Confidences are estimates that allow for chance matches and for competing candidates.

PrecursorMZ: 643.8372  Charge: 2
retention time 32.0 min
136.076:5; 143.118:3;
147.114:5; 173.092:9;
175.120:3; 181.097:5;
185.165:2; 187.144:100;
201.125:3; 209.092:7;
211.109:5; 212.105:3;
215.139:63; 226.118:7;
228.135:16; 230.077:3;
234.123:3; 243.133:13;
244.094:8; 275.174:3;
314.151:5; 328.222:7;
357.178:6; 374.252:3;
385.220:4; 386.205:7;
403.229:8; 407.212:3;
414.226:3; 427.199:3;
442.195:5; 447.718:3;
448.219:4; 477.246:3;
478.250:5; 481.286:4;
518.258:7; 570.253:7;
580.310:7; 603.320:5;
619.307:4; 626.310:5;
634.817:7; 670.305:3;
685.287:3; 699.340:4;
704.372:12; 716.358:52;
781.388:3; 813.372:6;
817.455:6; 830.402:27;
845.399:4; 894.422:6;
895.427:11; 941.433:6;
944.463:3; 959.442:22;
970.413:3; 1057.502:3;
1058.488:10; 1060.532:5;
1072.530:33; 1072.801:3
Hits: {"TIIQ[+0.9840]NPTDQQK": "99%"}
Modifications: deamidation on Q4
Chemical formula: C54H91N15O21
Calculated mass: 1285.6514 Da
Precursor mass error: +6.6 ppm
Matched intensity: 66%
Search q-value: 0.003
Order not shown by the fragments: T1-I2
Fragment ions: 147.114 y1; 187.144 a2; 212.105 int(NP); 215.139 b2; 243.133 int(IQ[+0.9840]); 244.094 int(Q[+0.9840]N); 275.174 y2; 328.222 b3; 357.178 int(IQ[+0.9840]N); 385.220 y3-H2O; 386.205 y3-NH3; 403.229 y3; 442.195 int(Q[+0.9840]NPT); 518.258 y4; 570.253 int(PTDQQ); 619.307 y5; 699.340 y6-NH3; 716.358 y6; 813.372 y7-NH3; 830.402 y7; 941.433 y8-H2O; 959.442 y8; 1072.530 y9

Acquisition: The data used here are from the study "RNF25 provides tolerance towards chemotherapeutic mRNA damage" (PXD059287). Sampled organism(s): Homo sapiens. Protease used: trypsin. Note that the data were acquired on Q Exactive Plus with HCD fragmentation.